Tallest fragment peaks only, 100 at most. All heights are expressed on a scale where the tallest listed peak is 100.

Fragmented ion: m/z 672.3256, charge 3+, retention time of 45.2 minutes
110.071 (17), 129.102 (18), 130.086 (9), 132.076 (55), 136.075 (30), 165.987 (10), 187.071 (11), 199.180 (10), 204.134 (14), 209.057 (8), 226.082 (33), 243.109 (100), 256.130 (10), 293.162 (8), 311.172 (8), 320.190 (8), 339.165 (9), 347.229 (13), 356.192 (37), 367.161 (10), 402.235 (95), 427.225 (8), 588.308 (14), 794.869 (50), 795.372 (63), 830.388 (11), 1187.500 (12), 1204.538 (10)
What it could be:
  NQIAPGTEGGYTTHWPTGK (90%)
Modified residues: none
Chemical formula: C89H131N25O29
Explained intensity: 77%
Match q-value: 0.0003
Precursor neutral mass: 2013.955 Da
Order not fixed by the main ion series: N1-Q2, P5-H14, P16-T17, G18-K19
Peaks accounted for:
| m/z | ion |
|---|---|
| 243.109 | b2 |
| 402.235 | y4 |
| 795.372 | y15^2+ isotope |
| 794.869 | y15^2+ |
| 356.192 | b3 |
| 226.082 | b2-NH3 |
| 136.075 | imm Y |
| 129.102 | y1-H2O |
| 110.071 | imm H |
| 588.308 | y5 |
| 204.134 | y2 |
| 830.388 | y16^2+ |
| 187.071 | internal EG |
| 256.130 | internal PGT |
| 339.165 | b3-NH3 |
| 130.086 | y1-NH3 |
| 427.225 | b4 |

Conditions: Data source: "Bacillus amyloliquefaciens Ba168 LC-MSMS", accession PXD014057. Species: Bacillus amyloliquefaciens. Shotgun proteomic profiling of the secreted proteins of the biocontrol strain Bacillus amyloliquefaciens Ba168 to identify antimicrobial proteins active against apple blue mold (Penicillium expansum). A single culture supernatant protein sample was analysed; no comparative groups. Experimental condition: strain: Ba168 (CGMCC 6462); material: culture supernatant proteins; medium: inorganic nitrogen medium (glucose, ammonium sulfate); time: 72 h; extract: ammonium sulfate precipitate, tryptic digest. Protease: trypsin. The mass spectrometer used for acquisition was Q Exactive.